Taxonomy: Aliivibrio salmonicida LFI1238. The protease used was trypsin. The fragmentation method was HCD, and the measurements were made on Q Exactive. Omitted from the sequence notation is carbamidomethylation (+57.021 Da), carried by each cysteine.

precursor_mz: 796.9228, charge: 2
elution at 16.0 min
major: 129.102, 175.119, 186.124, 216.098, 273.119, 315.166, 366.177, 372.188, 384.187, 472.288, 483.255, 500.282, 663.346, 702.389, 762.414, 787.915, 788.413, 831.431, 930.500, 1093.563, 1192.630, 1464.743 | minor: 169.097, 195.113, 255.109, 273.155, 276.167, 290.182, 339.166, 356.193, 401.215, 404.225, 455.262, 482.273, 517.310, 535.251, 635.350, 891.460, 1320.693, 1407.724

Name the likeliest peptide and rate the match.
KGSQVYVEGQLQTR
ID confidence: 99%

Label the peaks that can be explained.
y9 (1093.563); y6 (702.389); y7 (831.431); y8 (930.500); y10 (1192.630); a5 (472.288); prec-NH3^2+ (788.413); b5 (500.282); y13 (1464.743); b4-NH3 (384.187); b6 (663.346); y1 (175.119); internal GSQ (273.119); b5-NH3 (483.255); internal GSQV (372.188); prec-H2O^2+ (787.915); internal SQ (216.098); b7 (762.414); b2 (186.124); internal SQV (315.166); y12 (1407.724); y4 (517.310); y2 (276.167); y11 (1320.693); y3 (404.225); b8 (891.460); b5-H2O (482.273); b2-NH3 (169.097); a6 (635.350); internal GSQ-H2O (255.109); b4 (401.215); b3 (273.155)

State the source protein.
Single-stranded DNA-binding protein (ssb, B6EM65), residues 74 to 87.

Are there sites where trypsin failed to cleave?
It contains 1, located after K1.